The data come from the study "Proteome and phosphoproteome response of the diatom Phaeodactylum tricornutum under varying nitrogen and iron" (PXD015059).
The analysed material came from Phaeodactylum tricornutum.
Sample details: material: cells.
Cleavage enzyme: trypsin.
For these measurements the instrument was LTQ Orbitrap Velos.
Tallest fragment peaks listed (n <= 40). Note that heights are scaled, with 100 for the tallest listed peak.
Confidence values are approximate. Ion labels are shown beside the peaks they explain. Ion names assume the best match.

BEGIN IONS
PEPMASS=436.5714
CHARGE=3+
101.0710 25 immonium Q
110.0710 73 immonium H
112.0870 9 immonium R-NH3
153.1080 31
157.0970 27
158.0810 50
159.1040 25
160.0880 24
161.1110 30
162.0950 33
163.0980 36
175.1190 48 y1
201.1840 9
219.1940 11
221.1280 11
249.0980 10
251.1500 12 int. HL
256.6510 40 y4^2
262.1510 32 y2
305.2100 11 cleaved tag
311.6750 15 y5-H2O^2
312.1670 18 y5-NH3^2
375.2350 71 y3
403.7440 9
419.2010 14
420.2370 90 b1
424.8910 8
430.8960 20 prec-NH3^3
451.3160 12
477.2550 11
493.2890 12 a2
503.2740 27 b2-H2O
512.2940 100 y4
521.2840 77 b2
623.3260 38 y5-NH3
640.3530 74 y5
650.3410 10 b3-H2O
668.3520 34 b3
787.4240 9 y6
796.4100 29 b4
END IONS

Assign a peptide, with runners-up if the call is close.
(itraq8)-DTFQHLSR (prob. 0.99)

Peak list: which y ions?
y1, y2, y3, y4, y5 and y6.

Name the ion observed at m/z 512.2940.
Ion: y4. m/z: 512.2940. Corresponds to the last 4 residues (HLSR), charge 1+.